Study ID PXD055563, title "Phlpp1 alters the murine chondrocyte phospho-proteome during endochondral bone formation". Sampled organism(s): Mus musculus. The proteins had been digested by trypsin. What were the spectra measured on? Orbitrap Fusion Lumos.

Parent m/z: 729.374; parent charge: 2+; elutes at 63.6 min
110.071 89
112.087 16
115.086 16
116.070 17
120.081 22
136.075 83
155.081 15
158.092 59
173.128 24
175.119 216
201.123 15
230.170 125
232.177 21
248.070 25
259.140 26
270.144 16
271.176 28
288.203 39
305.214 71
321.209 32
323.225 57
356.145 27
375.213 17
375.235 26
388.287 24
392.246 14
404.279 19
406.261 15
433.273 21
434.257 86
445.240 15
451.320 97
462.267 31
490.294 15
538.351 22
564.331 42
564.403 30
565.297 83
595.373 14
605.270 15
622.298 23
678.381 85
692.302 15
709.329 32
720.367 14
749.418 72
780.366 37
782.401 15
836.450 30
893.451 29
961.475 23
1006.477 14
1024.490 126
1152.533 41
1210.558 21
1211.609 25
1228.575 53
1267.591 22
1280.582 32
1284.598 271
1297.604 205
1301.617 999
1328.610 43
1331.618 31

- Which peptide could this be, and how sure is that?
  [TMTpro]-EMLASC[Carbamidomethyl]SSLR
How sure: 0.99
Not ruled out: nothing close

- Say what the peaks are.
  m/z 175.119: y1
m/z 288.203: y2
m/z 375.235: y3
m/z 462.267: y4
m/z 622.298: y5
m/z 709.329: y6
m/z 780.366: y7
m/z 893.451: y8
m/z 1024.490: y9
m/z 434.257: b1
m/z 565.297: b2
m/z 678.381: b3
m/z 749.418: b4
m/z 836.450: b5
m/z 158.092: y1-NH3
m/z 271.176: y2-NH3
m/z 445.240: y4-NH3
m/z 605.270: y5-NH3
m/z 692.302: y6-NH3
m/z 1006.477: y9-H2O
m/z 1152.533: b8-H2O
m/z 406.261: a1
m/z 720.367: precursor-H2O++
m/z 112.087: imm R-NH3
m/z 305.214: whole tag

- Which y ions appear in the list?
  y1, y2, y3, y4, y5, y6, y7, y8 and y9.

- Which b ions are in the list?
  b1, b2, b3, b4 and b5.

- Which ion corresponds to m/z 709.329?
  The identity of the m/z 709.329 peak is y6: the last 6 residues (SCSSLR), charge 1+.

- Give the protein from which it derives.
  Leucine--tRNA ligase, cytoplasmic (Lars1, Q8BMJ2), residues 778 to 787.